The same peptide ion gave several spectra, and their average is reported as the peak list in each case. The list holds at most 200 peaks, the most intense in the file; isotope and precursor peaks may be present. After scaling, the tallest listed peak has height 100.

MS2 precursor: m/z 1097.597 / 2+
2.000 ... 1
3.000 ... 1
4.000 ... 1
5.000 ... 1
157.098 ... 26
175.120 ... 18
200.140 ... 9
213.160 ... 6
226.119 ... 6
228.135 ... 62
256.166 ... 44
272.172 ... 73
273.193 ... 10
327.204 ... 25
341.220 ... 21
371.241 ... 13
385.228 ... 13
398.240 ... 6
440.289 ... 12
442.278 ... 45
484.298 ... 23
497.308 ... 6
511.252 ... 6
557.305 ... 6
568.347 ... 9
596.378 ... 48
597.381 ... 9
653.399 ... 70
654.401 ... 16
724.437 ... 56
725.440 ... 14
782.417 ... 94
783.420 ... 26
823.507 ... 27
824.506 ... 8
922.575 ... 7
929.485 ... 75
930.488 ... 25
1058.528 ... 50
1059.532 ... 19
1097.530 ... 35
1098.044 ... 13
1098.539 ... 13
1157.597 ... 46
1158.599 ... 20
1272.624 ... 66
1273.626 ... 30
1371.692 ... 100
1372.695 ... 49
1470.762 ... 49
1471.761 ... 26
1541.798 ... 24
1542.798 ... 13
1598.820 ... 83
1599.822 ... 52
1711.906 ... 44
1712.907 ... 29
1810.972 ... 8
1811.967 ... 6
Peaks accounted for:
175.120 y1 +R
272.172 y2 +P
371.241 y3 +V
442.278 y4 +A
557.305 y5 +D
782.417 y7 +PQ
929.485 y8 +F
1058.528 y9 +E
1157.597 y10 +V
1272.624 y11 +D
1371.692 y12 +V
1470.762 y13 +V
1541.798 y14 +A
1598.820 y15 +G
1711.906 y16 +I
1810.972 y17 +V
157.098 b1 +[+43.0058]-I
256.166 b2 +V
596.378 b5 +QVI
653.399 b6 +G
724.437 b7 +A
823.507 b8 +V
922.575 b9 +V
200.140 internal VQ-CO
213.160 internal VI
226.119 internal PQ
228.135 internal VQ
327.204 internal VQV
341.220 internal QVI
398.240 internal QVIG
440.289 internal VQVI
511.252 internal PQDAV
597.381 b5 iso1
654.401 b6 iso1
725.440 b7 iso1
783.420 y7 iso1
824.506 b8 iso1
930.488 y8 iso1
1059.532 y9 iso1
1158.599 y10 iso1
1273.626 y11 iso1
1372.695 y12 iso1
1471.761 y13 iso1
1542.798 y14 iso1
1599.822 y15 iso1
1712.907 y16 iso1
1811.967 y17 iso1
Putative peptide: [+43.0058]-IVQVIGAVVDVEFPQDAVPR
P(correct): 99%
Also possible: none close
Modifications: carbamylation on the N-terminus | Formula: C99H160N26O30 | From protein: ATP synthase subunit beta (atpD, P0ABB4) | Organism: Escherichia coli

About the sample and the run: The material is from Escherichia coli. Note that fragmentation was by HCD.